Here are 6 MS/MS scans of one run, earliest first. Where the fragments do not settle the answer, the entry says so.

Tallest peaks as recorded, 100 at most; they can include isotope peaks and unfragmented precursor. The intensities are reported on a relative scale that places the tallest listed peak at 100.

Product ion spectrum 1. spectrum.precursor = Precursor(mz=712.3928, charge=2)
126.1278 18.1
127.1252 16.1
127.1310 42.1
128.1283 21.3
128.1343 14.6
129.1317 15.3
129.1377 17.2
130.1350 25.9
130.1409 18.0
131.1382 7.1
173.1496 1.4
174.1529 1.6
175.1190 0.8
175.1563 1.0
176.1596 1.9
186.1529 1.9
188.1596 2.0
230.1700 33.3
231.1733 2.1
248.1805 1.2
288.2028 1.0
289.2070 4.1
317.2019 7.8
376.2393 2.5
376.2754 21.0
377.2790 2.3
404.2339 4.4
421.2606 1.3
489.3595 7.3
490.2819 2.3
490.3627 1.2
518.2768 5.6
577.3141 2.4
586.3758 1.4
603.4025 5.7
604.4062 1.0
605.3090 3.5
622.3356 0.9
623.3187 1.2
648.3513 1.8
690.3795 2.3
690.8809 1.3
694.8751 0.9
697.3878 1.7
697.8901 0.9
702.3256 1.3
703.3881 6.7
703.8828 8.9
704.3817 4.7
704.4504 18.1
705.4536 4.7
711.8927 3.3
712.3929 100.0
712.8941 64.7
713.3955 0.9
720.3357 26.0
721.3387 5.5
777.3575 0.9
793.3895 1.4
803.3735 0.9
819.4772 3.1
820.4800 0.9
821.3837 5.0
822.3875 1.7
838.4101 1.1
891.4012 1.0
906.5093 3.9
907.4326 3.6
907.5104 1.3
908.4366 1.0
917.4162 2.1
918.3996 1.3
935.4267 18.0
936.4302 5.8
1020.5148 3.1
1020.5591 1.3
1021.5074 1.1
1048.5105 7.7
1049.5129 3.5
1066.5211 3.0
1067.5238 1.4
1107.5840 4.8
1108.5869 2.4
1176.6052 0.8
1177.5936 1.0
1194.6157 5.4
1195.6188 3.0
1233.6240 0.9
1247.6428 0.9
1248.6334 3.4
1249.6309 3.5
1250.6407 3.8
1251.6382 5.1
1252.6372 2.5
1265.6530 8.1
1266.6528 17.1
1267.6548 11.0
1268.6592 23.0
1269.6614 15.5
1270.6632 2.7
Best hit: (+229.16)-SNSSESNLK(+229.16)
Probability: 50%
Measured neutral mass: 1422.771 Da
Assigned peaks:
- y1, 376.2754
- y2, 489.3595
- y3, 603.4025
- y5, 819.4772
- y6, 906.5093
- y8, 1107.5840
- b1, 317.2019
- b3, 518.2768
- b4, 605.3090
- b6, 821.3837
- b7, 935.4267
- b8, 1048.5105
- y3-NH3, 586.3758
- b6-H2O, 803.3735
- b7-H2O, 917.4162
- b7-NH3, 918.3996
- a1, 289.2070
- a3, 490.2819
- a4, 577.3141
- a6, 793.3895
- a7, 907.4326
- a8, 1020.5148
- precursor-H2O 2+, 703.3881
- precursor-NH3 2+, 703.8828
- precursor 2+, 712.3929
- cleaved tag, 230.1700
- reporter, 126.1278
- reporter, 127.1252
- reporter, 127.1310
- reporter, 128.1283
- reporter, 128.1343
- reporter, 129.1317
- reporter, 129.1377
- reporter, 130.1350
- reporter, 130.1409
- reporter, 131.1382
- cleaved tag isotope, 231.1733
- y1 isotope, 377.2790
- y2 isotope, 490.3627
- y3 isotope, 604.4062
- precursor-NH3 2+ isotope, 704.3817
- precursor 2+ isotope, 712.8941
- precursor 2+ 2nd isotope, 713.3955
- y5 isotope, 820.4800
- b6 isotope, 822.3875
- y6 isotope, 907.5104
- a7 isotope, 908.4366
- b7 isotope, 936.4302
- b8 isotope, 1049.5129
- y8 isotope, 1108.5869

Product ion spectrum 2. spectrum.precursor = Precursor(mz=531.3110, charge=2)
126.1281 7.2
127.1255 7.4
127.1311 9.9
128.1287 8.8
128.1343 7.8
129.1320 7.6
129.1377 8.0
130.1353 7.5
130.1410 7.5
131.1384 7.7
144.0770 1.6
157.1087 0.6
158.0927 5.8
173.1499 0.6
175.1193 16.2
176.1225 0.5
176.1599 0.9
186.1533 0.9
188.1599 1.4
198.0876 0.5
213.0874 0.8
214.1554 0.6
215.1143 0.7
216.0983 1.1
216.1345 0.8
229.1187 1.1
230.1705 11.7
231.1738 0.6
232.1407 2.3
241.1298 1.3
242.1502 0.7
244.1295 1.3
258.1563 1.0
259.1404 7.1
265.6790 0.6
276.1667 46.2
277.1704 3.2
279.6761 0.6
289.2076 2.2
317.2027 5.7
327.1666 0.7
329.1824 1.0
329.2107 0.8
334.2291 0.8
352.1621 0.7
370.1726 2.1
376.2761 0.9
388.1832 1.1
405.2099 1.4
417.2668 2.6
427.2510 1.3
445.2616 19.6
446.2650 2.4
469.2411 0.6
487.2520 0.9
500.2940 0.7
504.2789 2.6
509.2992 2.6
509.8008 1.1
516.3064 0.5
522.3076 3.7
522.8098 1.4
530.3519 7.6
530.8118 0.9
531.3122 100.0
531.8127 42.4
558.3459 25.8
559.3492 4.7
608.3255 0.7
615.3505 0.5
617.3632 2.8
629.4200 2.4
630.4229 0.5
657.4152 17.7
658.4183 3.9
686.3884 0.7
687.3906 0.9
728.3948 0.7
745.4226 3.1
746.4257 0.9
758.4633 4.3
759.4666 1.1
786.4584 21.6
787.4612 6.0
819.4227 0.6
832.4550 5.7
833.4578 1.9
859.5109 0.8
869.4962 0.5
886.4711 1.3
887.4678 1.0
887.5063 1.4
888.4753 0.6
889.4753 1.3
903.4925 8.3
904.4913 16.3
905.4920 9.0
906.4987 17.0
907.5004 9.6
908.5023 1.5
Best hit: (+229.16)-SQIVETR
Probability: 95%
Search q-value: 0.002 | Measured neutral mass: 1060.607 Da | Residues the ladder does not order: none
Assigned peaks:
- y1, 175.1193
- y2, 276.1667
- y3, 405.2099
- y4, 504.2789
- y5, 617.3632
- y6, 745.4226
- b1, 317.2027
- b2, 445.2616
- b3, 558.3459
- b4, 657.4152
- b5, 786.4584
- b6, 887.5063
- y1-H2O, 157.1087
- y1-NH3, 158.0927
- y2-H2O, 258.1563
- y2-NH3, 259.1404
- y3-NH3, 388.1832
- y4-NH3, 487.2520
- y4-NH3 2+, 244.1295
- y6-NH3, 728.3948
- b2-H2O, 427.2510
- b6-H2O, 869.4962
- a1, 289.2076
- a2, 417.2668
- a4, 629.4200
- a5, 758.4633
- a6, 859.5109
- precursor-H2O 2+, 522.3076
- precursor 2+, 531.3122
- internal-QI-CO, 214.1554
- internal-VE, 229.1187
- internal-QI, 242.1502
- cleaved tag, 230.1705
- reporter, 126.1281
- reporter, 127.1255
- reporter, 127.1311
- reporter, 128.1287
- reporter, 128.1343
- reporter, 129.1320
- reporter, 129.1377
- reporter, 130.1353
- reporter, 130.1410
- reporter, 131.1384
- y1 isotope, 176.1225
- cleaved tag isotope, 231.1738
- y2 isotope, 277.1704
- b2 isotope, 446.2650
- precursor-H2O 2+ isotope, 522.8098
- precursor 2+ isotope, 531.8127
- b3 isotope, 559.3492
- a4 isotope, 630.4229
- b4 isotope, 658.4183
- y6 isotope, 746.4257
- a5 isotope, 759.4666
- b5 isotope, 787.4612

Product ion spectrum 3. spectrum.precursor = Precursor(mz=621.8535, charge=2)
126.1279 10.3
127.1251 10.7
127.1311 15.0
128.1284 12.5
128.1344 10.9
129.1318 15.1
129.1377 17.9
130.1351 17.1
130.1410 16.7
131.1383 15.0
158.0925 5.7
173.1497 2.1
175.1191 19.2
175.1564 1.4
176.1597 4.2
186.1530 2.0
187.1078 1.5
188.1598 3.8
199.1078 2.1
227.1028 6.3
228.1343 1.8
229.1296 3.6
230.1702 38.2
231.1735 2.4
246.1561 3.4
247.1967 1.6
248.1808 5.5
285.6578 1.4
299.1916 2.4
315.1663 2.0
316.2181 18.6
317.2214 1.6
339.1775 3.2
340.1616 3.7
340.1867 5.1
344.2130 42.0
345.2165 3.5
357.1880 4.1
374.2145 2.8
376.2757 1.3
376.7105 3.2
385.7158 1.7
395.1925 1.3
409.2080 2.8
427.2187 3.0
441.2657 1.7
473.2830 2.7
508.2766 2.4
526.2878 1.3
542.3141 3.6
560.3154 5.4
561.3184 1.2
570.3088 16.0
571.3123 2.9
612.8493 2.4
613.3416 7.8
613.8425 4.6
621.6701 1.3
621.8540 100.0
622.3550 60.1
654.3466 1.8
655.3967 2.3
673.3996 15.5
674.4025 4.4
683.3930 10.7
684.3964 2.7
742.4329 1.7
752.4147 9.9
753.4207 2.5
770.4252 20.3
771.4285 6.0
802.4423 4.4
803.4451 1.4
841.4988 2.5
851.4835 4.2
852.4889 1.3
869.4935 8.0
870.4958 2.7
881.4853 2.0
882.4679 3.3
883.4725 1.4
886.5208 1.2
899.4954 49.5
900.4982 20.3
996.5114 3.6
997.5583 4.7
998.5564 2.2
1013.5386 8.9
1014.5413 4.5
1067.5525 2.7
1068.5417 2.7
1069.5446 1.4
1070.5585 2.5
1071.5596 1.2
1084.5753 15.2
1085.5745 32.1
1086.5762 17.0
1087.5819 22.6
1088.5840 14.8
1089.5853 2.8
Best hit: (+229.16)-NPETVLNAR
Probability: 65%
Next best: (+229.16)-NPELTVNAR (confidence 5%)
Measured neutral mass: 1241.692 Da
Assigned peaks under the best match:
- y1, 175.1191
- y2, 246.1561
- y4, 473.2830
- y6, 673.3996
- y7, 802.4423
- y8, 899.4954
- b1, 344.2130
- b2, 441.2657
- b3, 570.3088
- b5, 770.4252
- b7, 997.5583
- y1-NH3, 158.0925
- y2-NH3, 229.1296
- y8-H2O, 881.4853
- y8-NH3, 882.4679
- b5-H2O, 752.4147
- a1, 316.2181
- a3, 542.3141
- a5, 742.4329
- precursor-H2O 2+, 612.8493
- precursor-NH3 2+, 613.3416
- precursor 2+, 621.8540
- internal-PE-CO, 199.1078
- internal-PE, 227.1028
- internal-LN, 228.1343
- internal-PETV, 427.2187
- internal-PETVLN, 654.3466
- cleaved tag, 230.1702
- reporter, 126.1279
- reporter, 127.1251
- reporter, 127.1311
- reporter, 128.1284
- reporter, 128.1344
- reporter, 129.1318
- reporter, 129.1377
- reporter, 130.1351
- reporter, 130.1410
- reporter, 131.1383
- cleaved tag isotope, 231.1735
- a1 isotope, 317.2214
- b1 isotope, 345.2165
- b3 isotope, 571.3123
- precursor-NH3 2+ isotope, 613.8425
- precursor 2+ isotope, 622.3550
- y6 isotope, 674.4025
- b5-H2O isotope, 753.4207
- b5 isotope, 771.4285
- y7 isotope, 803.4451
- y8-NH3 isotope, 883.4725
- y8 isotope, 900.4982
- b7 isotope, 998.5564

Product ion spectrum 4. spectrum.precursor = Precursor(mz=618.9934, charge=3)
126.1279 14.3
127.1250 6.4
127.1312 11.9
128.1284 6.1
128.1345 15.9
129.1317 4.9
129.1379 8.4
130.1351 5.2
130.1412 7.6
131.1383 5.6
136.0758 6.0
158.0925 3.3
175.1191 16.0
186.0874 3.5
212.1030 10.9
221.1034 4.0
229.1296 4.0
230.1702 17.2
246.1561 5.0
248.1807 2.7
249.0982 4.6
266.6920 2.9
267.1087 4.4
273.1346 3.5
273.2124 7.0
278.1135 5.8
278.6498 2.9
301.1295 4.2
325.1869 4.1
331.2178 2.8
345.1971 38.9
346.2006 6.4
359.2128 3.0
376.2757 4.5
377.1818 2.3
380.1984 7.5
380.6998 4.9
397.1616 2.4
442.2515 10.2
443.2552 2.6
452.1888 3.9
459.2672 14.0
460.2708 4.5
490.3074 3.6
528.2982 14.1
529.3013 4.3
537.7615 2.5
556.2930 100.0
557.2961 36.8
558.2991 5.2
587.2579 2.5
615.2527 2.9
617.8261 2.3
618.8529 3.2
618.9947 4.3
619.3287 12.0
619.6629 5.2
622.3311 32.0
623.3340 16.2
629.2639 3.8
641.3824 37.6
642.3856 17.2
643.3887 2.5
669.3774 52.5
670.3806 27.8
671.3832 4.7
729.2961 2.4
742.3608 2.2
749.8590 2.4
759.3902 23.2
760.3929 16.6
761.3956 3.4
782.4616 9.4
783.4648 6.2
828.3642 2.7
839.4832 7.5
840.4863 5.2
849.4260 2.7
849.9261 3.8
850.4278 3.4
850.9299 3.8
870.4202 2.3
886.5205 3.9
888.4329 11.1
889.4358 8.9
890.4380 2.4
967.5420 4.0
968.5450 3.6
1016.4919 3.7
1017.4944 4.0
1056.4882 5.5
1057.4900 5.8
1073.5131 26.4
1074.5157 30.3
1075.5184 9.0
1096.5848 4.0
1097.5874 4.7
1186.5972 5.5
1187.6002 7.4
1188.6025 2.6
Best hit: unknown
Measured neutral mass: 1853.958 Da

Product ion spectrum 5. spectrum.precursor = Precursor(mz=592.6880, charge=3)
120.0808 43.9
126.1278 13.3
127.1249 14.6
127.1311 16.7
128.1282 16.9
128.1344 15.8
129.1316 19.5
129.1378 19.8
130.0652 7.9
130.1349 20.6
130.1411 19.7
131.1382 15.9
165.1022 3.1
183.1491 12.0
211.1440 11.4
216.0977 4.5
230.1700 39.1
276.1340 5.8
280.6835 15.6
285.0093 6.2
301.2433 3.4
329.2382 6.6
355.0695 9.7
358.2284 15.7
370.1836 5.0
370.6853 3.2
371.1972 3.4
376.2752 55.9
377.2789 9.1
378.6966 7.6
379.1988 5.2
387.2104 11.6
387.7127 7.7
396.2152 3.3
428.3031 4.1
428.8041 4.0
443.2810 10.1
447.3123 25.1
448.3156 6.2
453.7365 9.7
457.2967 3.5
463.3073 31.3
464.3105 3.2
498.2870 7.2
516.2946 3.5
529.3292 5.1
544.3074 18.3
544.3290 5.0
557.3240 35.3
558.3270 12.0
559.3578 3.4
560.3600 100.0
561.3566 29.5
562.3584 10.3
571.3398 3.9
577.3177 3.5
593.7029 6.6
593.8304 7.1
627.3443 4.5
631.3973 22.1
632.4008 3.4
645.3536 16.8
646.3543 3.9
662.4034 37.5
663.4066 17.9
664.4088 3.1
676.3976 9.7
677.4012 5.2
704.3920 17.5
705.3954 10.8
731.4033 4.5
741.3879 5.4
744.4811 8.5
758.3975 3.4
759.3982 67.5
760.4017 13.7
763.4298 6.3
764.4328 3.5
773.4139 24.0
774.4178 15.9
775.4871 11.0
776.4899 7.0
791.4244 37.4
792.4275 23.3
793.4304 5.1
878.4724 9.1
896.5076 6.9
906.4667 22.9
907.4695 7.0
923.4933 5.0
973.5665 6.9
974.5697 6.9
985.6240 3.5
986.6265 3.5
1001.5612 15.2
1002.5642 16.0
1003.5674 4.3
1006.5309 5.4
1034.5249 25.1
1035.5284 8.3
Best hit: (+229.16)-VNNFSPLITNAK(+229.16)
Probability: 99%
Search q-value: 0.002 | Measured neutral mass: 1775.042 Da | Residues the ladder does not order: P6-L7
Assigned peaks:
- y1, 376.2752
- y2, 447.3123
- y3, 561.3566
- y4, 662.4034
- y5, 775.4871
- y7, 985.6240
- b1, 329.2382
- b2, 443.2810
- b3, 557.3240
- b4, 704.3920
- b5, 791.4244
- b7, 1001.5612
- y3-NH3, 544.3290
- b5-H2O, 773.4139
- a1, 301.2433
- a3, 529.3292
- a4, 676.3976
- a5, 763.4298
- a7, 973.5665
- immonium F, 120.0808
- cleaved tag, 230.1700
- reporter, 126.1278
- reporter, 127.1249
- reporter, 127.1311
- reporter, 128.1282
- reporter, 128.1344
- reporter, 129.1316
- reporter, 129.1378
- reporter, 130.1349
- reporter, 130.1411
- reporter, 131.1382
- y1 isotope, 377.2789
- y2 isotope, 448.3156
- b3 isotope, 558.3270
- y3 isotope, 562.3584
- y4 isotope, 663.4066
- y4 2nd isotope, 664.4088
- a4 isotope, 677.4012
- b4 isotope, 705.3954
- a5 isotope, 764.4328
- b5-H2O isotope, 774.4178
- y5 isotope, 776.4899
- b5 isotope, 792.4275
- b5 2nd isotope, 793.4304
- a7 isotope, 974.5697
- y7 isotope, 986.6265
- b7 isotope, 1002.5642
- b7 2nd isotope, 1003.5674
Probably mixed in: (+229.16)-QWTNFQLAPSK(+229.16) (3+), giving y2 463.3073, b2 544.3074, y3 560.3600, y4 631.3973, b3 645.3536, y5 744.4811, b4 759.3982, b5 906.4667, b6 1034.5249

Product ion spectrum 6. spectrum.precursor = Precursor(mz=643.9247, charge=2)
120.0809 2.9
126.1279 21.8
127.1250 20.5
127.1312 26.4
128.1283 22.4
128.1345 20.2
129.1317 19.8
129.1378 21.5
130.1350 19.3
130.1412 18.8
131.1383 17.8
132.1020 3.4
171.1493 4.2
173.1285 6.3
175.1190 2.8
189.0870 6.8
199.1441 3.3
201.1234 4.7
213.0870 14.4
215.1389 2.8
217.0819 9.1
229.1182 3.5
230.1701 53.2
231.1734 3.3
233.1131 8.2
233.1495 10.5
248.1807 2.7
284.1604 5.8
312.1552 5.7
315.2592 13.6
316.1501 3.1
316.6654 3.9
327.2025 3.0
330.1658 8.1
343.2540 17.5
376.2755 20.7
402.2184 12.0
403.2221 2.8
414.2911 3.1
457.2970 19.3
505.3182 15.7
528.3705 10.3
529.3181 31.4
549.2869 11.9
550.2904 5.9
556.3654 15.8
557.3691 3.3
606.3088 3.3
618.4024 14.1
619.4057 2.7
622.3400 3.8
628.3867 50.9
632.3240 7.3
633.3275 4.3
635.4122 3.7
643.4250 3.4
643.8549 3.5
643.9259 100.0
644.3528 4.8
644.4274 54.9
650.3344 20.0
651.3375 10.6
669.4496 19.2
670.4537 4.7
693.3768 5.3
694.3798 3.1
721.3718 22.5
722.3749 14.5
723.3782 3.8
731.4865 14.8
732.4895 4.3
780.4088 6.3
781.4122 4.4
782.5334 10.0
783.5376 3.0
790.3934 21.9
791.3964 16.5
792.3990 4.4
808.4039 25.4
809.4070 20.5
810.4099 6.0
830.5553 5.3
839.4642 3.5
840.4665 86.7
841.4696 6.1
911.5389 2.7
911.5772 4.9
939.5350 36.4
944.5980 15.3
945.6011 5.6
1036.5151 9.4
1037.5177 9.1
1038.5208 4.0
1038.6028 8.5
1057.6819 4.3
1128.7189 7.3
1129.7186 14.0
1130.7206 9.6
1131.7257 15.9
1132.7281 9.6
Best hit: (+229.16)-INVLIEK(+229.16)
Probability: 95%
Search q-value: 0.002 | Measured neutral mass: 1285.835 Da | Residues the ladder does not order: none
Assigned peaks:
- y1, 376.2755
- y2, 505.3182
- y3, 618.4024
- y4, 731.4865
- y5, 830.5553
- y6, 944.5980
- b1, 343.2540
- b2, 457.2970
- b3, 556.3654
- b4, 669.4496
- b5, 782.5334
- b6, 911.5772
- a1, 315.2592
- a3, 528.3705
- precursor-NH3 2+, 635.4122
- precursor 2+, 643.9259
- internal-NVL, 327.2025
- cleaved tag, 230.1701
- reporter, 126.1279
- reporter, 127.1250
- reporter, 127.1312
- reporter, 128.1283
- reporter, 128.1345
- reporter, 129.1317
- reporter, 129.1378
- reporter, 130.1350
- reporter, 130.1412
- reporter, 131.1383
- cleaved tag isotope, 231.1734
- b3 isotope, 557.3691
- y3 isotope, 619.4057
- precursor 2+ isotope, 644.4274
- b4 isotope, 670.4537
- y4 isotope, 732.4895
- b5 isotope, 783.5376
- y6 isotope, 945.6011

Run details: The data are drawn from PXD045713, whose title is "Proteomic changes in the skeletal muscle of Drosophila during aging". The sample originates from Drosophila melanogaster. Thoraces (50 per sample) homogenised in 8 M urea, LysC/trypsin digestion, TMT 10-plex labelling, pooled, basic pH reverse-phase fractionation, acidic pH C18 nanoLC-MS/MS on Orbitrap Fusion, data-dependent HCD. Sample details: run type: fraction series; strain: w1118; material: thorax (skeletal muscle), male; mixed conditions: age 1 week and 8 weeks; fraction: 9. Proteins were digested with trypsin. Tandem mass spectra were obtained on Orbitrap Fusion by means of HCD fragmentation.